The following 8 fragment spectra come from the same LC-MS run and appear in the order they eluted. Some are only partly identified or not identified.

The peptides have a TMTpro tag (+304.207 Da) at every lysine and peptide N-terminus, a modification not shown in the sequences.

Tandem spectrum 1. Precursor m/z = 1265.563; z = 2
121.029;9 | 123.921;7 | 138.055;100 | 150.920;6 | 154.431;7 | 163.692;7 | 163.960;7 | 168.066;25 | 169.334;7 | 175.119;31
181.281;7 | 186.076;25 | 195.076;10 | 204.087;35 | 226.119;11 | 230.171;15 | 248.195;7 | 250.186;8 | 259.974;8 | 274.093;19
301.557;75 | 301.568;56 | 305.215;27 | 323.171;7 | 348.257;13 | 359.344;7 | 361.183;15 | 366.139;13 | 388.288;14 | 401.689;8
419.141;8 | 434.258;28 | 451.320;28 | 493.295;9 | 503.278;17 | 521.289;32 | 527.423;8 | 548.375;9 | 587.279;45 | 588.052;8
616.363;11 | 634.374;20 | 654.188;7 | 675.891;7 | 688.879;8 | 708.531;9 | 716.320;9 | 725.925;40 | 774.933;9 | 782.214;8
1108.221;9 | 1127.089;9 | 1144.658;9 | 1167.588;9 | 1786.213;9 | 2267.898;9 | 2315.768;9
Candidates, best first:
* ESLPS[Phospho]TVS[Phospho]ANSLYEPEGER at M+1, very low, 25%
* ESLPS[Phospho]TVSANS[Phospho]LYEPEGER at M+1, very low, 15%
* ESLPS[Phospho]T[Phospho]VSANSLYEPEGER at M+1, very low, 15%
* ESLPS[Phospho]TVSANSLY[Phospho]EPEGER at M+1, very low, 10%
The site of the modification is ambiguous.
Ions assigned (top candidate):
121.029;9 (?) | 123.921;7 (?) | 138.055;100 (?) | 150.920;6 (?) | 154.431;7 (?) | 163.692;7 (?) | 163.960;7 (?) | 168.066;25 (?) | 169.334;7 (?) | 175.119;31 (y1)
181.281;7 (?) | 186.076;25 (?) | 195.076;10 (?) | 204.087;35 (?) | 226.119;11 (?) | 230.171;15 (?) | 248.195;7 (?) | 250.186;8 (?) | 259.974;8 (?) | 274.093;19 (?)
301.557;75 (?) | 301.568;56 (?) | 305.215;27 (cleaved tag) | 323.171;7 (?) | 348.257;13 (?) | 359.344;7 (?) | 361.183;15 (y3) | 366.139;13 (?) | 388.288;14 (?) | 401.689;8 (?)
419.141;8 (?) | 434.258;28 (b1) | 451.320;28 (?) | 493.295;9 (a2) | 503.278;17 (b2-H2O) | 521.289;32 (b2) | 527.423;8 (?) | 548.375;9 (?) | 587.279;45 (y5) | 588.052;8 (?)
616.363;11 (b3-H2O) | 634.374;20 (b3) | 654.188;7 (?) | 675.891;7 (?) | 688.879;8 (?) | 708.531;9 (?) | 716.320;9 (y6) | 725.925;40 (?) | 774.933;9 (?) | 782.214;8 (?)
1108.221;9 (?) | 1127.089;9 (?) | 1144.658;9 (?) | 1167.588;9 (?) | 1786.213;9 (?) | 2267.898;9 (?) | 2315.768;9 (?)

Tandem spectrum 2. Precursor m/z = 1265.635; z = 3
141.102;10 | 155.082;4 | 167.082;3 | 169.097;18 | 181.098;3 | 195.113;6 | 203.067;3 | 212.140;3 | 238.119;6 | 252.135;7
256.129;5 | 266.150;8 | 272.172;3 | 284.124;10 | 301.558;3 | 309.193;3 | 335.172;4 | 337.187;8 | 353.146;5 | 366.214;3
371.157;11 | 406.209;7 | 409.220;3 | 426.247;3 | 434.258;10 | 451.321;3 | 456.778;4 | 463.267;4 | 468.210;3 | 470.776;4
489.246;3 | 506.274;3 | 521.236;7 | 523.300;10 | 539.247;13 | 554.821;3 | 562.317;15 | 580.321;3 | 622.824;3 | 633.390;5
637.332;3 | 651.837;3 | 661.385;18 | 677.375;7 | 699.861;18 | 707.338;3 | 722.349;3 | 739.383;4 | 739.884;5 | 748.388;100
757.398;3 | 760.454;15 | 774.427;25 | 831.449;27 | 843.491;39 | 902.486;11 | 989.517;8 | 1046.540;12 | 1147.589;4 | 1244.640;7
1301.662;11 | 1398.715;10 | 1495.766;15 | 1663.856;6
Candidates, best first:
* EQVVT[Phospho]PPAASDIPADSPAPAPPGPTGSAGPPGPPGPR at M+1, high, 98%
Molecular formula: C158[13C]7H259N42[15N]2O56P
Order not fixed by the main ion series: T5-A18, P19-A20, P34-G35, P36-R37
Ions assigned:
141.102;10 (PA-CO internal) | 155.082;4 (PG internal) | 167.082;3 (?) | 169.097;18 (PA internal) | 181.098;3 (?) | 195.113;6 (PP internal) | 203.067;3 (SD internal) | 212.140;3 (?) | 238.119;6 (SPA-H2O internal) | 252.135;7 (PPG internal)
256.129;5 (SPA internal) | 266.150;8 (PPA internal) | 272.172;3 (y2) | 284.124;10 (PAD internal) | 301.558;3 (?) | 309.193;3 (?) | 335.172;4 (?) | 337.187;8 (PPAA internal) | 353.146;5 (?) | 366.214;3 (?)
371.157;11 (PADS internal) | 406.209;7 (PGPPG internal) | 409.220;3 (y4-NH3) | 426.247;3 (y4) | 434.258;10 (b1) | 451.321;3 (?) | 456.778;4 (?) | 463.267;4 (?) | 468.210;3 (PADSP internal) | 470.776;4 (?)
489.246;3 (?) | 506.274;3 (y5-NH3) | 521.236;7 (?) | 523.300;10 (y5) | 539.247;13 (PPAASD internal) | 554.821;3 (?) | 562.317;15 (b2) | 580.321;3 (y6) | 622.824;3 (y14++) | 633.390;5 (a3)
637.332;3 (?) | 651.837;3 (?) | 661.385;18 (b3) | 677.375;7 (y7) | 699.861;18 (y16++) | 707.338;3 (?) | 722.349;3 (?) | 739.383;4 (y17-H2O++) | 739.884;5 (y17-H2O++ isotope) | 748.388;100 (y17++)
757.398;3 (y8-NH3) | 760.454;15 (b4) | 774.427;25 (y8) | 831.449;27 (y9) | 843.491;39 (b5-H3PO4) | 902.486;11 (y10) | 989.517;8 (y11) | 1046.540;12 (y12) | 1147.589;4 (y13) | 1244.640;7 (y14)
1301.662;11 (y15) | 1398.715;10 (y16) | 1495.766;15 (y17) | 1663.856;6 (y19)

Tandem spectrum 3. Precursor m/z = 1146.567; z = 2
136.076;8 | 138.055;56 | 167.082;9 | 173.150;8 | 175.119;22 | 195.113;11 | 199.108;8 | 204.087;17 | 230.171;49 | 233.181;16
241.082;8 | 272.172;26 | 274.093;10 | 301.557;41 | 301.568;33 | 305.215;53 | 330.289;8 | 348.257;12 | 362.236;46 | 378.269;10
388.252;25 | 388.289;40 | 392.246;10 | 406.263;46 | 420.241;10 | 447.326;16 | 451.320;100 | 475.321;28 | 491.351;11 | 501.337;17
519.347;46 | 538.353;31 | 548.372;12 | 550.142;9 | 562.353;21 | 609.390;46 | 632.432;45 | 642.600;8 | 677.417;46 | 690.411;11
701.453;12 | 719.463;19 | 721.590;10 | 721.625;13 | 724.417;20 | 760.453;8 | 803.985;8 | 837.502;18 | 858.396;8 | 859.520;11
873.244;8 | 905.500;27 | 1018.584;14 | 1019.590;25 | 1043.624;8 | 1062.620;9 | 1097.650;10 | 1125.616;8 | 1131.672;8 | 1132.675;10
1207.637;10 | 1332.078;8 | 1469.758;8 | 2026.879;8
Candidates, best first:
* TLLST[Phospho]S[Phospho]GGSADIDASK at M+1, very low, 35%
* TLLST[Phospho]SGGS[Phospho]ADIDASK at M+1, very low, 35%
* TLLSTS[Phospho]GGS[Phospho]ADIDASK at M+1, very low, 15%
The site of the modification is ambiguous.
Ions assigned (top candidate):
136.076;8 (?) | 138.055;56 (?) | 167.082;9 (?) | 173.150;8 (?) | 175.119;22 (?) | 195.113;11 (?) | 199.108;8 (?) | 204.087;17 (?) | 230.171;49 (?) | 233.181;16 (?)
241.082;8 (?) | 272.172;26 (?) | 274.093;10 (?) | 301.557;41 (?) | 301.568;33 (?) | 305.215;53 (cleaved tag) | 330.289;8 (?) | 348.257;12 (?) | 362.236;46 (?) | 378.269;10 (a1)
388.252;25 (?) | 388.289;40 (?) | 392.246;10 (?) | 406.263;46 (b1) | 420.241;10 (?) | 447.326;16 (?) | 451.320;100 (y1) | 475.321;28 (?) | 491.351;11 (a2) | 501.337;17 (b2-H2O)
519.347;46 (b2) | 538.353;31 (y2) | 548.372;12 (?) | 550.142;9 (?) | 562.353;21 (?) | 609.390;46 (y3) | 632.432;45 (b3) | 642.600;8 (?) | 677.417;46 (?) | 690.411;11 (?)
701.453;12 (b4-H2O) | 719.463;19 (b4) | 721.590;10 (?) | 721.625;13 (?) | 724.417;20 (y4) | 760.453;8 (?) | 803.985;8 (?) | 837.502;18 (y5) | 858.396;8 (?) | 859.520;11 (?)
873.244;8 (?) | 905.500;27 (?) | 1018.584;14 (?) | 1019.590;25 (?) | 1043.624;8 (?) | 1062.620;9 (?) | 1097.650;10 (?) | 1125.616;8 (?) | 1131.672;8 (?) | 1132.675;10 (?)
1207.637;10 (?) | 1332.078;8 (?) | 1469.758;8 (?) | 2026.879;8 (?)

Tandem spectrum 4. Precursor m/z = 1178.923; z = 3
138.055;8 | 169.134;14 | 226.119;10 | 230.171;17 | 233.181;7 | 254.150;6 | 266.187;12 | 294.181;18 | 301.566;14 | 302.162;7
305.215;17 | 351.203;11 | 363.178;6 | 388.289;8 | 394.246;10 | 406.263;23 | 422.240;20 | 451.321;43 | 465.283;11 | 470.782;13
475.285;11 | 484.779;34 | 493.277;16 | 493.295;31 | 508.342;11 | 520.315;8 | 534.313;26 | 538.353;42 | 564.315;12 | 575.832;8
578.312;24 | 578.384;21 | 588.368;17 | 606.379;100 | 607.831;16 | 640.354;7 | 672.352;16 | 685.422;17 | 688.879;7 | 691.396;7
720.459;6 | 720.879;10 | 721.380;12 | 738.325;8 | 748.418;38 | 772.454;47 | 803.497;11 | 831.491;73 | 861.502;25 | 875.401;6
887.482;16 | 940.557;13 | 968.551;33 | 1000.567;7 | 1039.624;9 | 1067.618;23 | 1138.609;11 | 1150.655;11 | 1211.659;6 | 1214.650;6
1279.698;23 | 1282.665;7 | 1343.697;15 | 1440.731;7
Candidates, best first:
* TSLPQHVM[Oxidation]EPPVGAAAAGTS[Phospho]GSSLDSFSK at M+1, very low, 30%
* TSLPQHVM[Oxidation]EPPVGAAAAGT[Phospho]SGSSLDSFSK at M+1, very low, 25%
* TSLPQHVM[Oxidation]EPPVGAAAAGTSGSS[Phospho]LDSFSK at M+1, very low, 20%
* TSLPQHVM[Oxidation]EPPVGAAAAGTSGS[Phospho]SLDSFSK at M+1, very low, 20%
The site of the modification is ambiguous.
Ions assigned (top candidate):
138.055;8 (?) | 169.134;14 (?) | 226.119;10 (PQ internal) | 230.171;17 (?) | 233.181;7 (?) | 254.150;6 (PVG internal) | 266.187;12 (?) | 294.181;18 (PPV internal) | 301.566;14 (?) | 302.162;7 (?)
305.215;17 (cleaved tag) | 351.203;11 (PPVG internal) | 363.178;6 (PQH internal) | 388.289;8 (?) | 394.246;10 (?) | 406.263;23 (b1) | 422.240;20 (PPVGA internal) | 451.321;43 (y1) | 465.283;11 (?) | 470.782;13 (?)
475.285;11 (b2-H2O) | 484.779;34 (b6++) | 493.277;16 (PPVGAA internal) | 493.295;31 (b2) | 508.342;11 (?) | 520.315;8 (?) | 534.313;26 (b7++) | 538.353;42 (y2) | 564.315;12 (?) | 575.832;8 (?)
578.312;24 (?) | 578.384;21 (a3) | 588.368;17 (b3-H2O) | 606.379;100 (b3) | 607.831;16 (b8++) | 640.354;7 (?) | 672.352;16 (b9++) | 685.422;17 (y3) | 688.879;7 (?) | 691.396;7 (?)
720.459;6 (?) | 720.879;10 (b10++) | 721.380;12 (b10++ isotope) | 738.325;8 (PQHVM[Oxidation]E internal) | 748.418;38 (?) | 772.454;47 (y4) | 803.497;11 (a5) | 831.491;73 (b5) | 861.502;25 (?) | 875.401;6 (?)
887.482;16 (y5) | 940.557;13 (a6) | 968.551;33 (b6) | 1000.567;7 (y6) | 1039.624;9 (a7) | 1067.618;23 (b7) | 1138.609;11 (?) | 1150.655;11 (b8-CH4SO) | 1211.659;6 (?) | 1214.650;6 (b8)
1279.698;23 (b9-CH4SO) | 1282.665;7 (?) | 1343.697;15 (b9) | 1440.731;7 (?)

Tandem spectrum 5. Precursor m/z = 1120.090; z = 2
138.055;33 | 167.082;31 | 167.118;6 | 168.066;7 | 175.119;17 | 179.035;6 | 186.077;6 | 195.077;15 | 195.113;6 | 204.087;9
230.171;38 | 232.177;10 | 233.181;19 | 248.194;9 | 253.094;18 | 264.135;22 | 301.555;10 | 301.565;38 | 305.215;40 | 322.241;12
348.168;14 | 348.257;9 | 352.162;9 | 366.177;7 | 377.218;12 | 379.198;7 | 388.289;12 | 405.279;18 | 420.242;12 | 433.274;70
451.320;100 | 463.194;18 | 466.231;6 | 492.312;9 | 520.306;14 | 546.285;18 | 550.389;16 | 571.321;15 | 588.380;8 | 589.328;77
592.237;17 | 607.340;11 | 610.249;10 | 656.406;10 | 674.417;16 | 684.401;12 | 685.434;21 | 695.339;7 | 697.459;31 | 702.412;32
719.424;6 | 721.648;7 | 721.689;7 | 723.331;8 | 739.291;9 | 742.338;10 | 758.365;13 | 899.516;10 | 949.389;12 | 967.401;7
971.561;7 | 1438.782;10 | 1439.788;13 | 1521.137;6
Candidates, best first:
* QSS[Phospho]LPGTGGVASDFVK at M+1, fairly high, 90%
Molecular formula: C83[13C]14H159N20[15N]4O33P
Order not fixed by the main ion series: S3-L4, P5-A11, S12-D13
Ions assigned:
138.055;33 (?) | 167.082;31 (?) | 167.118;6 (?) | 168.066;7 (?) | 175.119;17 (?) | 179.035;6 (?) | 186.077;6 (?) | 195.077;15 (?) | 195.113;6 (?) | 204.087;9 (?)
230.171;38 (?) | 232.177;10 (?) | 233.181;19 (?) | 248.194;9 (?) | 253.094;18 (?) | 264.135;22 (?) | 301.555;10 (?) | 301.565;38 (?) | 305.215;40 (cleaved tag) | 322.241;12 (?)
348.168;14 (?) | 348.257;9 (?) | 352.162;9 (?) | 366.177;7 (?) | 377.218;12 (?) | 379.198;7 (?) | 388.289;12 (?) | 405.279;18 (a1) | 420.242;12 (?) | 433.274;70 (b1)
451.320;100 (y1) | 463.194;18 (?) | 466.231;6 (?) | 492.312;9 (a2) | 520.306;14 (b2) | 546.285;18 (?) | 550.389;16 (y2) | 571.321;15 (?) | 588.380;8 (?) | 589.328;77 (b3-H3PO4)
592.237;17 (?) | 607.340;11 (?) | 610.249;10 (?) | 656.406;10 (?) | 674.417;16 (?) | 684.401;12 (?) | 685.434;21 (?) | 695.339;7 (?) | 697.459;31 (y3) | 702.412;32 (b4-H3PO4)
719.424;6 (?) | 721.648;7 (?) | 721.689;7 (?) | 723.331;8 (?) | 739.291;9 (?) | 742.338;10 (?) | 758.365;13 (?) | 899.516;10 (y5) | 949.389;12 (?) | 967.401;7 (?)
971.561;7 (?) | 1438.782;10 (y12) | 1439.788;13 (y12 isotope) | 1521.137;6 (?)

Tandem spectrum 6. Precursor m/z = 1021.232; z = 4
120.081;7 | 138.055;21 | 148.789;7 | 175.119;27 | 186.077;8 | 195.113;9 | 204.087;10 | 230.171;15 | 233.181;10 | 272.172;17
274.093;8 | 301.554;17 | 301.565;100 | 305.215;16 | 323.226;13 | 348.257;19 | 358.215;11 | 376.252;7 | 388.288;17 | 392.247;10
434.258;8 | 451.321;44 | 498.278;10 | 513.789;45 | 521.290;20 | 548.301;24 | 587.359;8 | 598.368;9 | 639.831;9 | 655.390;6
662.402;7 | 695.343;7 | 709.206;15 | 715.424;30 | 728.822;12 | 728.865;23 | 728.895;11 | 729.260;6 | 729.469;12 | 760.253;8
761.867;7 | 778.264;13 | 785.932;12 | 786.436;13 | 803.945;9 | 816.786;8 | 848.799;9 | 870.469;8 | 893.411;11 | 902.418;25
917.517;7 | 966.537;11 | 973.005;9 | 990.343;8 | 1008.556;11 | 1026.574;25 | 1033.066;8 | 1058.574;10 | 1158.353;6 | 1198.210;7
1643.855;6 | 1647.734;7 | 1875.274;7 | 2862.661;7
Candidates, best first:
* SSS[Phospho]PTSHWKPLAPDPS[Phospho]DDEHDPVDSISRPR at M+1, low, 55%
* SS[Phospho]SPTSHWKPLAPDPS[Phospho]DDEHDPVDSISRPR at M+1, very low, 15%
* SSS[Phospho]PTS[Phospho]HWKPLAPDPSDDEHDPVDSISRPR at M+1, very low, 5%
The site of the modification is ambiguous.
Ions assigned (top candidate):
120.081;7 (?) | 138.055;21 (?) | 148.789;7 (?) | 175.119;27 (y1) | 186.077;8 (?) | 195.113;9 (?) | 204.087;10 (?) | 230.171;15 (?) | 233.181;10 (?) | 272.172;17 (y2)
274.093;8 (?) | 301.554;17 (?) | 301.565;100 (?) | 305.215;16 (cleaved tag) | 323.226;13 (?) | 348.257;19 (?) | 358.215;11 (y6++) | 376.252;7 (?) | 388.288;17 (?) | 392.247;10 (b1)
434.258;8 (?) | 451.321;44 (?) | 498.278;10 (y4-NH3) | 513.789;45 (y9++) | 521.290;20 (?) | 548.301;24 (b3-H3PO4) | 587.359;8 (?) | 598.368;9 (?) | 639.831;9 (y11++) | 655.390;6 (?)
662.402;7 (?) | 695.343;7 (y12-H2O++) | 709.206;15 (?) | 715.424;30 (y6) | 728.822;12 (?) | 728.865;23 (?) | 728.895;11 (?) | 729.260;6 (?) | 729.469;12 (?) | 760.253;8 (?)
761.867;7 (y13++) | 778.264;13 (?) | 785.932;12 (?) | 786.436;13 (?) | 803.945;9 (?) | 816.786;8 (?) | 848.799;9 (?) | 870.469;8 (?) | 893.411;11 (?) | 902.418;25 (y16-H3PO4++)
917.517;7 (?) | 966.537;11 (?) | 973.005;9 (?) | 990.343;8 (?) | 1008.556;11 (y9-H2O) | 1026.574;25 (y9) | 1033.066;8 (?) | 1058.574;10 (?) | 1158.353;6 (?) | 1198.210;7 (?)
1643.855;6 (?) | 1647.734;7 (?) | 1875.274;7 (?) | 2862.661;7 (?)

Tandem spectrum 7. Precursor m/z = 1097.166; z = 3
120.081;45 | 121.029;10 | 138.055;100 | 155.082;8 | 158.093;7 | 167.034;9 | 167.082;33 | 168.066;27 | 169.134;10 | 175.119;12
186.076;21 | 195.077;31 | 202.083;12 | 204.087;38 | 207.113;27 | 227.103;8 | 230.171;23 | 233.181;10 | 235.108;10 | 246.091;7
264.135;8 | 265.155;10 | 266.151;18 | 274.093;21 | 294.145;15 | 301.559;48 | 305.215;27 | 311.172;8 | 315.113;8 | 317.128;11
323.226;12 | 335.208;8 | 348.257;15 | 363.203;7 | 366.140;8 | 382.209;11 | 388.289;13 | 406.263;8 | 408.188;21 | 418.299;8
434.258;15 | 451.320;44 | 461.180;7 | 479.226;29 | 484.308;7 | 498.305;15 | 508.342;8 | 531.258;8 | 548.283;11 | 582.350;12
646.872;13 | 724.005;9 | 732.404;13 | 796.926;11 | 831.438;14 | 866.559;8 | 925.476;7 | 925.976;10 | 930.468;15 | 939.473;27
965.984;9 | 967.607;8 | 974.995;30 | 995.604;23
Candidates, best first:
* EKEPAEGNES[Phospho]SEAPS[Phospho]PVNAMNSFV at M+1, low, 55%
* EKEPAEGNES[Phospho]SEAPSPVNAMNS[Phospho]FV at M+1, very low, 25%
* EKEPAEGNESS[Phospho]EAPS[Phospho]PVNAMNSFV at M+1, very low, 10%
The site of the modification is ambiguous.
Ions assigned (top candidate):
120.081;45 (imm. F) | 121.029;10 (?) | 138.055;100 (?) | 155.082;8 (?) | 158.093;7 (?) | 167.034;9 (?) | 167.082;33 (?) | 168.066;27 (?) | 169.134;10 (?) | 175.119;12 (?)
186.076;21 (?) | 195.077;31 (?) | 202.083;12 (?) | 204.087;38 (?) | 207.113;27 (?) | 227.103;8 (?) | 230.171;23 (?) | 233.181;10 (?) | 235.108;10 (?) | 246.091;7 (?)
264.135;8 (?) | 265.155;10 (y2) | 266.151;18 (?) | 274.093;21 (?) | 294.145;15 (?) | 301.559;48 (?) | 305.215;27 (cleaved tag) | 311.172;8 (PVN internal) | 315.113;8 (?) | 317.128;11 (NAM internal)
323.226;12 (?) | 335.208;8 (?) | 348.257;15 (?) | 363.203;7 (?) | 366.140;8 (?) | 382.209;11 (PVNA internal) | 388.289;13 (?) | 406.263;8 (a1) | 408.188;21 (?) | 418.299;8 (?)
434.258;15 (b1) | 451.320;44 (?) | 461.180;7 (PS[Phospho]PV internal) | 479.226;29 (?) | 484.308;7 (?) | 498.305;15 (b3++) | 508.342;8 (?) | 531.258;8 (?) | 548.283;11 (?) | 582.350;12 (b5++)
646.872;13 (b6++) | 724.005;9 (?) | 732.404;13 (b8++) | 796.926;11 (b9++) | 831.438;14 (b10-H3PO4++) | 866.559;8 (b2) | 925.476;7 (?) | 925.976;10 (?) | 930.468;15 (?) | 939.473;27 (b12-H3PO4++)
965.984;9 (?) | 967.607;8 (a3) | 974.995;30 (b13-H3PO4++) | 995.604;23 (b3)

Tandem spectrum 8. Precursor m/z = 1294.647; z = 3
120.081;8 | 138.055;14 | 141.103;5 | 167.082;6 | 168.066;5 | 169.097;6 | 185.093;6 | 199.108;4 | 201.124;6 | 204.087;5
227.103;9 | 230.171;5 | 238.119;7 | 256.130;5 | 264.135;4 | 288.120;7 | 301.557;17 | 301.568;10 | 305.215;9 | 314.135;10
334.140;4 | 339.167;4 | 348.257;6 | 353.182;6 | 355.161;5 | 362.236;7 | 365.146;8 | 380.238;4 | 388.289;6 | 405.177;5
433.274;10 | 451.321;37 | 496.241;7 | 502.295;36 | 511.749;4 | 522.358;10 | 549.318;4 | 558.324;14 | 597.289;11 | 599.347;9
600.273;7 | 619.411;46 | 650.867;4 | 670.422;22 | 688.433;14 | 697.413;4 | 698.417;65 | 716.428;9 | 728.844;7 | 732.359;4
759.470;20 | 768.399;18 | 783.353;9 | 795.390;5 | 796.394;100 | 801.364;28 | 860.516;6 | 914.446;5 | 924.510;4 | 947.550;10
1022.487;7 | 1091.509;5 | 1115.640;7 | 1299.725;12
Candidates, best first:
* GAS[Phospho]PVPESSLTADLLSVDAFAAPSPASTAS[Phospho]PAK at M+1, fairly high, 90%
Molecular formula: C152[13C]14H270N36[15N]4O61P2
Order not fixed by the main ion series: P4-V5, P6-E7, S8-S30
Ions assigned:
120.081;8 (imm. F) | 138.055;14 (?) | 141.103;5 (AP-CO internal) | 167.082;6 (PS-H2O internal) | 168.066;5 (?) | 169.097;6 (AP internal) | 185.093;6 (PS internal) | 199.108;4 (PE-CO internal) | 201.124;6 (SL internal) | 204.087;5 (?)
227.103;9 (PE internal) | 230.171;5 (?) | 238.119;7 (APS-H2O internal) | 256.130;5 (APS internal) | 264.135;4 (?) | 288.120;7 (TAD internal) | 301.557;17 (?) | 301.568;10 (?) | 305.215;9 (cleaved tag) | 314.135;10 (PES internal)
334.140;4 (DAF internal) | 339.167;4 (?) | 348.257;6 (?) | 353.182;6 (APSP internal) | 355.161;5 (?) | 362.236;7 (b1) | 365.146;8 (?) | 380.238;4 (y5-H3PO4++) | 388.289;6 (?) | 405.177;5 (DAFA internal)
433.274;10 (b2) | 451.321;37 (y1) | 496.241;7 (?) | 502.295;36 (b3-H3PO4) | 511.749;4 (?) | 522.358;10 (y2) | 549.318;4 (?) | 558.324;14 (y9-H3PO4++) | 597.289;11 (PVPESS internal) | 599.347;9 (b4-H3PO4)
600.273;7 (b3) | 619.411;46 (y3) | 650.867;4 (?) | 670.422;22 (?) | 688.433;14 (y4-H3PO4) | 697.413;4 (?) | 698.417;65 (b5-H3PO4) | 716.428;9 (?) | 728.844;7 (?) | 732.359;4 (?)
759.470;20 (y5-H3PO4) | 768.399;18 (y4-H2O) | 783.353;9 (?) | 795.390;5 (?) | 796.394;100 (b5) | 801.364;28 (?) | 860.516;6 (y6-H3PO4) | 914.446;5 (?) | 924.510;4 (b7-H3PO4) | 947.550;10 (y7-H3PO4)
1022.487;7 (b7) | 1091.509;5 (b8-H2O) | 1115.640;7 (y9-H3PO4) | 1299.725;12 (y11-H3PO4)

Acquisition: The sample material stems from Mus musculus. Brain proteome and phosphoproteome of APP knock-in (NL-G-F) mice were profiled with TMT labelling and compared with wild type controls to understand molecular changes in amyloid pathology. The sample: material: brain. The digesting enzyme was trypsin. Acquired on Q Exactive HF with HCD.